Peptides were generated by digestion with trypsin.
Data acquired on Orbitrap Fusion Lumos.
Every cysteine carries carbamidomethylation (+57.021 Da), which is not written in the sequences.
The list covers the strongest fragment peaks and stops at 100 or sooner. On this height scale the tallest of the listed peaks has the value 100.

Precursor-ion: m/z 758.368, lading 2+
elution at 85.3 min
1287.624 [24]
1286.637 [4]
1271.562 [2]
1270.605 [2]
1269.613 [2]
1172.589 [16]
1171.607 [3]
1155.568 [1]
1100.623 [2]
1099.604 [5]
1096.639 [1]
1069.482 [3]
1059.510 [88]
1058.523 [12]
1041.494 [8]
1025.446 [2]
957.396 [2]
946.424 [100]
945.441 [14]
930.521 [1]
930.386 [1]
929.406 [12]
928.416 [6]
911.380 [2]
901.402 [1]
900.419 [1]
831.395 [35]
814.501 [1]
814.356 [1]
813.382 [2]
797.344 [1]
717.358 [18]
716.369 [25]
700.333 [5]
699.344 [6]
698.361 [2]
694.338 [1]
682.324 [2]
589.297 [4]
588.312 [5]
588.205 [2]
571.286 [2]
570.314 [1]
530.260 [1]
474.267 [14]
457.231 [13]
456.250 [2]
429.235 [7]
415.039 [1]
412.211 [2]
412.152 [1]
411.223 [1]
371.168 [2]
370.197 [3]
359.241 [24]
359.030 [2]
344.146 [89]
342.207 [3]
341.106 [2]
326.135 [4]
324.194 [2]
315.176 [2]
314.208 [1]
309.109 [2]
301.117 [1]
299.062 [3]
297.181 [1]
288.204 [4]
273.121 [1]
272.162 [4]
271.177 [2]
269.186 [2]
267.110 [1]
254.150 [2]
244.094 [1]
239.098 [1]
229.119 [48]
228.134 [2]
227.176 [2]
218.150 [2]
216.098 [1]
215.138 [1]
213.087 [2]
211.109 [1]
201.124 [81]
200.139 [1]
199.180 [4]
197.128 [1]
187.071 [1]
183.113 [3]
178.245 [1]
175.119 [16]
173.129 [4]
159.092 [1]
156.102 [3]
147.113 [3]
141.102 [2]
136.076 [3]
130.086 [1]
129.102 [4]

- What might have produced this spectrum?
  DIDILN[Deamidated]DQNDALR [0.99]

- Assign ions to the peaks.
  175.119 y1 | 187.071 internal-DA | 199.180 internal-IL-CO | 201.124 a2 | 211.109 b2-H2O | 216.098 internal-DQ-CO | 227.176 internal-IL | 229.119 b2 | 244.094 internal-DQ | 271.177 y2-NH3 | 288.204 y2 | 301.117 internal-NDA | 326.135 b3-H2O | 344.146 b3 | 359.241 y3 | 429.235 a4 | 457.231 b4 | 474.267 y4 | 530.260 y9(2+) | 570.314 b5 | 571.286 y5-NH3 | 588.312 y5 | 698.361 y6-H2O | 699.344 y6-NH3 | 716.369 y6 | 813.382 y7-H2O | 831.395 y7 | 929.406 y8-NH3 | 946.424 y8 | 1025.446 b9-NH3 | 1041.494 y9-H2O | 1059.510 y9 | 1155.568 y10-NH3 | 1172.589 y10 | 1269.613 y11-H2O | 1270.605 y11-H2O+i | 1287.624 y11